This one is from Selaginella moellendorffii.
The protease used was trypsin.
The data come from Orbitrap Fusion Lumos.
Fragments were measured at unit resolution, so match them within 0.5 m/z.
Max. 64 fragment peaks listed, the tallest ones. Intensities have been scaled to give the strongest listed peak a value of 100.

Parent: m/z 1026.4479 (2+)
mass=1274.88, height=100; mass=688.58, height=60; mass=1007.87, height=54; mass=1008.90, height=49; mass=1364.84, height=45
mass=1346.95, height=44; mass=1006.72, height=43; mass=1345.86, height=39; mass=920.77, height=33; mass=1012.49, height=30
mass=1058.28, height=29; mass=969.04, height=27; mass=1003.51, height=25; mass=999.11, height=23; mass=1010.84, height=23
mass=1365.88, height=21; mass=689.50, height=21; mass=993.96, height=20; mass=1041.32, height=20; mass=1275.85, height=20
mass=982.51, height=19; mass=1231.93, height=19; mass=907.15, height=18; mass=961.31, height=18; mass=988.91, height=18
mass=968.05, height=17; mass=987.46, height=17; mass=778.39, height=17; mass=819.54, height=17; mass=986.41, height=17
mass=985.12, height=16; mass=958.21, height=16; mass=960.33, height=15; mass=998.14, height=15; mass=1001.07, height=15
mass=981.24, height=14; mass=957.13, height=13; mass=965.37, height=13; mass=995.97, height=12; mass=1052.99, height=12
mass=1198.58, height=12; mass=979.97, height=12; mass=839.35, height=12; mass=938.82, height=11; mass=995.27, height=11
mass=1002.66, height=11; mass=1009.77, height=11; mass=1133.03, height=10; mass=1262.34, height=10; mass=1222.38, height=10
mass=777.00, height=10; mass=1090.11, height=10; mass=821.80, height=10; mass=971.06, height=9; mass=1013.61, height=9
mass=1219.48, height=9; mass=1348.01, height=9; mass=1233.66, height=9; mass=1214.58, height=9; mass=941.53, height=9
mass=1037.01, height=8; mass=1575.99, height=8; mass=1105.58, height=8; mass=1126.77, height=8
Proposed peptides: {"SM[+15.9949]LETEAPQETMPDTEAR": "90%"}
Modified residues: oxidation on M2; Formula: C82H134N22O35S2; Error: -0.5 ppm; Share of listed intensity explained: 31%; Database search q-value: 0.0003
Fragment ions: 688.58 = y6, 778.39 = b7, 819.54 = y7, 920.77 = y8, 1003.51 = b9, 1233.66 = b11, 1274.88 = y11, 1275.85 = y11 isotope, 1345.86 = y12, 1364.84 = b12, 1365.88 = b12 isotope, 1575.99 = y14